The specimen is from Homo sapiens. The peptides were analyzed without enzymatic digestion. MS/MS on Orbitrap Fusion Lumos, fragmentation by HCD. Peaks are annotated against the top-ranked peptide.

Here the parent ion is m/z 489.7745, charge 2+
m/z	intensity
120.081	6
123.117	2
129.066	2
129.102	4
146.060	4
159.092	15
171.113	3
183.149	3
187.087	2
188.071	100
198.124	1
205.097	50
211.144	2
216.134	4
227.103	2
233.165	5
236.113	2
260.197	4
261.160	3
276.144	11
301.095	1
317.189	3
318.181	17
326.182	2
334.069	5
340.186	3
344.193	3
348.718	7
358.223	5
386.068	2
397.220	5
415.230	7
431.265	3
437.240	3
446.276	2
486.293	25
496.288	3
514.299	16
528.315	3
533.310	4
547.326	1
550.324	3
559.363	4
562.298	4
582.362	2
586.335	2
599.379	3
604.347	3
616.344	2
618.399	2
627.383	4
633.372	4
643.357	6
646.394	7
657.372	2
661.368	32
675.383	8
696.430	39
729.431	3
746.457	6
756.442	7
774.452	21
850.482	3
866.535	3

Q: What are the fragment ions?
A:
m/z 205.097: y1
m/z 661.368: b7
m/z 774.452: b8
m/z 318.181: y2
m/z 514.299: b6
m/z 159.092: Imm-W
m/z 415.230: b5
m/z 756.442: b8-H2O
m/z 643.357: b7-H2O
m/z 120.081: Imm-F
m/z 746.457: a8
m/z 397.220: b5-H2O
m/z 633.372: a7
m/z 431.265: internal AVFL
m/z 850.482: y7
m/z 496.288: b6-H2O
m/z 344.193: b4
m/z 446.276: internal KAVF
m/z 129.066: b2
m/z 187.087: y1-H2O
m/z 326.182: b4-H2O

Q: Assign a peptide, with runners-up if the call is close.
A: GASKAVFLW
P(correct): 99%
Other possibilities: nothing close

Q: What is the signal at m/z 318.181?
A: m/z 318.181 represents y2, namely the last 2 residues (LW), charge 1+.

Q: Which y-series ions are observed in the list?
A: y1, y2 and y7.